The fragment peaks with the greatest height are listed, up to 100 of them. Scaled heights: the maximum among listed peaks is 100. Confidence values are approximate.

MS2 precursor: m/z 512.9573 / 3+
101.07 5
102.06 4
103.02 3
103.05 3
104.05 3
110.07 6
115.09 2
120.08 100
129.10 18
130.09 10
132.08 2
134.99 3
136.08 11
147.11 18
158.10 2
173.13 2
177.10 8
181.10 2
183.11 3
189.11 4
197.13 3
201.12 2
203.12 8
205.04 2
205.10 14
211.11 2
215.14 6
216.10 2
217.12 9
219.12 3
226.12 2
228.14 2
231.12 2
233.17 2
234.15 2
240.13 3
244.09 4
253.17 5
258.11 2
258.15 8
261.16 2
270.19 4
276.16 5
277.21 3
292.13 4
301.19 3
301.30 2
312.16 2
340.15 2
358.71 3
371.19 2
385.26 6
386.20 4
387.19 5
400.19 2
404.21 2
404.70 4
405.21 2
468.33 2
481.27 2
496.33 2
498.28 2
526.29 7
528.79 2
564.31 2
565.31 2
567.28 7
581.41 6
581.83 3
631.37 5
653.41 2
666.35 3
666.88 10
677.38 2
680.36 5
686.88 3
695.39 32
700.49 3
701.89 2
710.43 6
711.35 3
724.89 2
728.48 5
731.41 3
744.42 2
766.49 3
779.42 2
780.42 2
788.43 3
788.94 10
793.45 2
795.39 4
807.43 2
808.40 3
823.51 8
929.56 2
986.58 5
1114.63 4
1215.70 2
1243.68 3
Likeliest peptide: FGAVNRVIIYQEK
Reliability: 99%
Formula: C71H113N19O19
Calculated monoisotopic mass: 1535.8460 Da
Matched intensity: 56%
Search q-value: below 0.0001
Neutral mass: 1535.850 Da
Fragment annotation:
120.08: Imm-F
695.39: y12^2+
147.11: y1
129.10: y1-H2O
205.10: b2
136.08: Imm-Y
130.09: y1-NH3
666.88: y11^2+
177.10: a2
258.15: y2-H2O
567.28: y4
631.37: b11^2+
387.19: y3-NH3
276.16: y2
680.36: y5
101.07: Imm-Q
386.20: y3-H2O
102.06: Imm-E
292.13: int YQ
581.83: y9^2+
1243.68: b11-H2O
686.88: b12-H2O^2+
405.21: int IYQ
404.21: y3
228.14: int GAV
744.42: b7
793.45: y6
258.11: int QE

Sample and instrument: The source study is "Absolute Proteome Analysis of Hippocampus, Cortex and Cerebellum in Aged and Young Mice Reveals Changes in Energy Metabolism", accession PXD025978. The analysed material came from Mus musculus. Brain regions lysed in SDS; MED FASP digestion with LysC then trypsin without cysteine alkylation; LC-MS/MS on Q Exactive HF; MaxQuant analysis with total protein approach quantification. Proteins were subjected to digestion with trypsin. Precursors were fragmented using HCD; instrument: Q Exactive HF.